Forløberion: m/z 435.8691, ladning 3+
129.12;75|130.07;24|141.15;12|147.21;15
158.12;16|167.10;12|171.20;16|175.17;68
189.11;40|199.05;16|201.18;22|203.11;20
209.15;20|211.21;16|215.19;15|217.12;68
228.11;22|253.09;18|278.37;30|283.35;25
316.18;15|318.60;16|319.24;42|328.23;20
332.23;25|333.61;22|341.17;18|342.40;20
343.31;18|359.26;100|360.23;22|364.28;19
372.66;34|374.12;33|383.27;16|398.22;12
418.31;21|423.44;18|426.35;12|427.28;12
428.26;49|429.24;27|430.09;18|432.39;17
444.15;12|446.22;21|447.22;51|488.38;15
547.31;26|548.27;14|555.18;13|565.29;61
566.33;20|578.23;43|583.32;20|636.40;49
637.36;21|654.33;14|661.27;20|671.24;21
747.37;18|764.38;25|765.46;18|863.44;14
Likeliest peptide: KSEVQAHS[Phospho]PSR 0.98
Calculated mass: 1304.5874 Da
Intensity explained: 23%
From protein: Microtubule-associated protein 2 (Map2, P20357)
Residues: 1478-1488
Protein's organism: Mus musculus
Measured neutral mass: 1304.585 Da
Peak identities:
359.26	y3
175.17	y1
428.26	y4-98
764.38	y7-98
332.23	y5^2+
283.35	y5-98^2+
360.23	y3 isotope
341.17	y3-18
158.12	y1-17
863.44	y8-98
444.15	b4

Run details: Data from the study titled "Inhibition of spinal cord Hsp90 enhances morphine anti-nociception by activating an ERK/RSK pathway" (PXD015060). The origin of the sample is Mus musculus. Conditions of this sample: material: spinal cord lysate; extract: SDS-PAGE gel slice, in-gel trypsin digest. Mass spectrometer: Orbitrap Fusion Lumos. Low-resolution MS/MS; allow 0.5 m/z on fragment masses.